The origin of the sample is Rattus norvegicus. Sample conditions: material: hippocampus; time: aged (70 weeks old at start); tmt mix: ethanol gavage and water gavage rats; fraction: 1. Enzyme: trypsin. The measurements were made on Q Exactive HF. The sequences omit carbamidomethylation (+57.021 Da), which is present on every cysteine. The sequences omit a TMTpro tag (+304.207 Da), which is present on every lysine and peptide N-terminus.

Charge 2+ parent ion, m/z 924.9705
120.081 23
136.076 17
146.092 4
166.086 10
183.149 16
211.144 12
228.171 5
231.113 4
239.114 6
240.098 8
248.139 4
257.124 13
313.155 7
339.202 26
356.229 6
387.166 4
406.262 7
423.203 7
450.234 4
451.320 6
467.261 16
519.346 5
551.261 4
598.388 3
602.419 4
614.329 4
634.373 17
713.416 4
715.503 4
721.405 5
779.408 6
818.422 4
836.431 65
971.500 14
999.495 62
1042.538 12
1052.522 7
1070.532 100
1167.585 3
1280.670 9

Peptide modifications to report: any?
No modifications to list.

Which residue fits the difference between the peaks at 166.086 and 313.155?
The match is phenylalanine (F): gap 147.069, residue mass 147.068.

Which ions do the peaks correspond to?
166.09 y1 +F, 313.16 y2 +F, 779.41 y6, 406.26 b1 +T, 519.35 b2 +L, 634.37 b3 +D, 721.41 b4 +S, 836.43 b5 +D, 999.50 b6 +Y, 1070.53 b7 +A, 1167.59 b8 +P, 1280.67 b9 +L, 423.20 y3-H2O, 551.26 y4-H2O, 818.42 b5-H2O, 1052.52 b7-H2O, 971.50 a6, 1042.54 a7, 183.15 int. PL-CO, 211.14 int. PL, 257.12 int. QQ, 339.20 int. PLQ, 467.26 int. PLQQ, 614.33 int. PLQQF, 120.08 Imm-F, 136.08 Imm-Y

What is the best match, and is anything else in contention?
TLDSDYAPLQQFF (high)

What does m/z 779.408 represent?
The ion at m/z 779.408 is y6, corresponding to the last 6 residues (PLQQFF), charge 1+.

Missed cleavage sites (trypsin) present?
Missed cleavages: none.